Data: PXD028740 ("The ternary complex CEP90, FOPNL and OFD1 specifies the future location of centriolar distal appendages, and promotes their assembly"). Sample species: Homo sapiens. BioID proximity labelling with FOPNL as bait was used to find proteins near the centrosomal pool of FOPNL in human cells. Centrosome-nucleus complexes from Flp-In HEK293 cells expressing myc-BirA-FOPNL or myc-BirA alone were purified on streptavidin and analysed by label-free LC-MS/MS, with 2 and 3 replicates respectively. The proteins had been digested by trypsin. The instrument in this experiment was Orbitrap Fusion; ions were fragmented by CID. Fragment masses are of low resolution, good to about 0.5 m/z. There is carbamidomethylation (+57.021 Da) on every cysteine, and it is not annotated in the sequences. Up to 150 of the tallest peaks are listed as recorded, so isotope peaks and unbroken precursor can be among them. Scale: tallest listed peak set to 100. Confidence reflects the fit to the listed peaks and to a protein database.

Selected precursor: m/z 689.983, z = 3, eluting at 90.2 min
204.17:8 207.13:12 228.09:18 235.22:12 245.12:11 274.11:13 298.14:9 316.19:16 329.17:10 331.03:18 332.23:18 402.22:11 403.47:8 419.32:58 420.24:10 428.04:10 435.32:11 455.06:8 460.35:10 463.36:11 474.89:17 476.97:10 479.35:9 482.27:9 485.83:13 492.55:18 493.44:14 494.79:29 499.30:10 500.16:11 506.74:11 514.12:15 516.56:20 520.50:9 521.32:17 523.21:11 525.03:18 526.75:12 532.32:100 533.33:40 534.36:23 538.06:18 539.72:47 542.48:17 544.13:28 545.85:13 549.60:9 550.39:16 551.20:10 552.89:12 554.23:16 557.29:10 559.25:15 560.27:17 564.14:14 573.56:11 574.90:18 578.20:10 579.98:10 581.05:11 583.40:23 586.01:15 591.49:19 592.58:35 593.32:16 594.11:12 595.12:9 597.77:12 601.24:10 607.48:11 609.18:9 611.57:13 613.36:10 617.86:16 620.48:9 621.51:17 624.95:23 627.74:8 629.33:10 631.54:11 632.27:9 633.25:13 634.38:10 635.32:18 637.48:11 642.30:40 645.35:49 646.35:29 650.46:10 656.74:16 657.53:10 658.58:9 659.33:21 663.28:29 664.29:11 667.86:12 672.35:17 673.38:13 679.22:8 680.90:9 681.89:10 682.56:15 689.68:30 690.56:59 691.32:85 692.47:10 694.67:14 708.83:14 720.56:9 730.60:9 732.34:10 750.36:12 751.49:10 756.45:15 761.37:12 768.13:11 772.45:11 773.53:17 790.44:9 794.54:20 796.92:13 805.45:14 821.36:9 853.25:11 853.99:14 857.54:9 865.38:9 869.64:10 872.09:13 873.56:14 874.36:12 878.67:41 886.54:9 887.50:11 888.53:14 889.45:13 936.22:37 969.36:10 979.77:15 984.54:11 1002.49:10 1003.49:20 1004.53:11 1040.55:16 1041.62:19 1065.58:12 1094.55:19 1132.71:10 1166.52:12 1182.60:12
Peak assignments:
204.17 y(2)
207.13 a(2)
332.23 y(3)
419.32 y(4)
420.24 y(4)+i
532.32 y(5)
645.35 y(6)
663.28 b(6)
664.29 b(6)+i
732.34 b(7)-H2O
750.36 b(7)
773.53 y(7)
821.36 b(8)
888.53 y(8)
1003.49 y(9)
1004.53 y(9)+i
Peptide: SFAEDISADEDDQILSQGK
How sure: very strong
Calculated monoisotopic mass: 2066.9280 Da
Source protein: Ribosomal RNA processing protein 1 homolog B (RRP1B, Q14684)
Taxon: Homo sapiens
Neutral mass: 2066.927 Da
Termini: one end was not made by the enzyme
Order taken from the database: S1-I6, D9-E10, G18-K19